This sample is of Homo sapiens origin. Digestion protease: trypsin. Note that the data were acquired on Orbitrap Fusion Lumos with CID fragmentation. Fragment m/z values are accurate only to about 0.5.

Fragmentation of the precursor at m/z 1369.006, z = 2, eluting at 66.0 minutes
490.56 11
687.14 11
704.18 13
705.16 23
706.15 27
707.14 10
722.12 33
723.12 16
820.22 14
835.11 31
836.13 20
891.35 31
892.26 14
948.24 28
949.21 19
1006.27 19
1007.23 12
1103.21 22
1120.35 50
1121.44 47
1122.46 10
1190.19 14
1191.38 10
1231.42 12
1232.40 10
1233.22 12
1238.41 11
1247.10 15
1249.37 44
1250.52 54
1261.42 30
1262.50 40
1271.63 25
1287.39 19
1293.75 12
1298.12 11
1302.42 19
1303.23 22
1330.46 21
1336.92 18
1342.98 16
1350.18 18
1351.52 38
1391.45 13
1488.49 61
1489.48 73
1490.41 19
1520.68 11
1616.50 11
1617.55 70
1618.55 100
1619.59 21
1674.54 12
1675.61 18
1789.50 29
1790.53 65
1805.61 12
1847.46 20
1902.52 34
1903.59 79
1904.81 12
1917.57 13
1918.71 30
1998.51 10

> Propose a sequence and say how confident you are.
[TMT6plex]-MESEGGADDS[Phospho]AEEGDLLDDDDNE
P(correct): 0.99
Other candidates: none

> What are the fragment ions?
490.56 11 ?
687.14 11 ?
704.18 13 y_6-H2O
705.16 23 y_6-NH3
706.15 27 b_4
707.14 10 b_4 M+1
722.12 33 y_6
723.12 16 y_6 M+1
820.22 14 b_6
835.11 31 y_7
836.13 20 y_7 M+1
891.35 31 b_7
892.26 14 b_7 M+1
948.24 28 y_8
949.21 19 y_8 M+1
1006.27 19 b_8
1007.23 12 b_8 M+1
1103.21 22 ?
1120.35 50 y_10
1121.44 47 ?
1122.46 10 ?
1190.19 14 ?
1191.38 10 ?
1231.42 12 y_11-H2O
1232.40 10 ?
1233.22 12 ?
1238.41 11 ?
1247.10 15 ?
1249.37 44 y_11
1250.52 54 ?
1261.42 30 b_11-H3PO4
1262.50 40 ?
1271.63 25 ?
1287.39 19 ?
1293.75 12 ?
1298.12 11 ?
1302.42 19 ?
1303.23 22 ?
1330.46 21 ?
1336.92 18 ?
1342.98 16 ?
1350.18 18 ?
1351.52 38 ?
1391.45 13 ?
1488.49 61 b_12
1489.48 73 ?
1490.41 19 ?
1520.68 11 ?
1616.50 11 y_14
1617.55 70 b_13
1618.55 100 ?
1619.59 21 ?
1674.54 12 b_14
1675.61 18 ?
1789.50 29 b_15
1790.53 65 ?
1805.61 12 ?
1847.46 20 ?
1902.52 34 b_16
1903.59 79 ?
1904.81 12 ?
1917.57 13 y_17
1918.71 30 ?
1998.51 10 ?

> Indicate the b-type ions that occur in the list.
b4, b6, b7, b8, b12, b13, b14, b15 and b16.

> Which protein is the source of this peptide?
Heterogeneous nuclear ribonucleoproteins C1/C2 (HNRNPC, P07910), residues 251 to 273.

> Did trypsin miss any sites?
No, none.

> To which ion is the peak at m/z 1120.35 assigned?
m/z 1120.35 = y_10; the last 10 residues (GDLLDDDDNE), charge 1+.